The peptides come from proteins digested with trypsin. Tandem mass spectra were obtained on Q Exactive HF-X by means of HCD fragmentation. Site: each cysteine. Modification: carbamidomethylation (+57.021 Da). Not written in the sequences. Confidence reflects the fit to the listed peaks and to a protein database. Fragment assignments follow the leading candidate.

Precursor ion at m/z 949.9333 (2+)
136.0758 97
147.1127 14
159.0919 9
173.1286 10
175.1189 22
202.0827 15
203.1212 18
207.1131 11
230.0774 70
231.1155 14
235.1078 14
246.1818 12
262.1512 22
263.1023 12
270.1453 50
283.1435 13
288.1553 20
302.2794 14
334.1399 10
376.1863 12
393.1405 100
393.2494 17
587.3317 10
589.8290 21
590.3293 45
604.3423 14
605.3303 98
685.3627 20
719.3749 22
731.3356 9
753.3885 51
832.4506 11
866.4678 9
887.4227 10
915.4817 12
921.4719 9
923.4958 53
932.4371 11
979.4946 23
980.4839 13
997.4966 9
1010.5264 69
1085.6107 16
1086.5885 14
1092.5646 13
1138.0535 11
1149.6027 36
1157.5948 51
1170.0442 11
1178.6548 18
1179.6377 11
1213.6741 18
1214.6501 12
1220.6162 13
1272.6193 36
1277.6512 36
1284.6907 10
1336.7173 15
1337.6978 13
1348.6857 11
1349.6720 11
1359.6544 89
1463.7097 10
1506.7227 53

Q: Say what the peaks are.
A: y5 at 604.3423, y7 +VY at 866.4678, y8 +G at 923.4958, y9 +S at 1010.5264, y10 +F at 1157.5948, y11 +D at 1272.6193, y12 +S at 1359.6544, y13 +F at 1506.7227, b2 +ND at 230.0774, b3 +Y at 393.1405, a2 at 202.0827, internal FS-CO at 207.1131, internal FS at 235.1078, internal DF at 263.1023, imm(Y) at 136.0758

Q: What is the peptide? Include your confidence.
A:
* NDYFSDFSGVYSQISR[Methyl] (99%)

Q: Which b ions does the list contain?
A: b2 and b3.

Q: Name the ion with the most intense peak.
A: m/z 393.1405 is b3: the first 3 residues (NDY), charge 1+.

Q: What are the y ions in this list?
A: y5, y7, y8, y9, y10, y11, y12 and y13.